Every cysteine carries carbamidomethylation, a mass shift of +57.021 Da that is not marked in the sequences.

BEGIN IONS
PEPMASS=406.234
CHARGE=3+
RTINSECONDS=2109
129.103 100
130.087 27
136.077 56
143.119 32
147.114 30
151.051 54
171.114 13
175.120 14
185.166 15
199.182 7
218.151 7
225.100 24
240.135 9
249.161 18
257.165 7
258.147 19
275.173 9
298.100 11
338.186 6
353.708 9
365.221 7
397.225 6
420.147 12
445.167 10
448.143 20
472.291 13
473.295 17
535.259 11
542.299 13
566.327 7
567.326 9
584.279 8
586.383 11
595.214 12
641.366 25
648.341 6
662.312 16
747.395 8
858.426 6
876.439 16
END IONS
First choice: VLKETEELQK
P(correct): 90%
Close rivals: none close
Mods: none
Calculated monoisotopic mass: 1215.6711 Da
Bond coverage: 4 of 9
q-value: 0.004
Residues whose order the peaks leave open: V1-K3, T5-L8
Marked peaks: 129.103 -> y1-H2O | 130.087 -> y1-NH3 | 147.114 -> y1 | 185.166 -> a2 | 258.147 -> y2-NH3 | 275.173 -> y2 | 747.395 -> y6 | 858.426 -> y7-H2O | 876.439 -> y7

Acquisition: Derived from Bombyx mori. Enzymatic digestion was performed using trypsin. The instrument was Orbitrap Exploris 480, and the fragmentation method was HCD.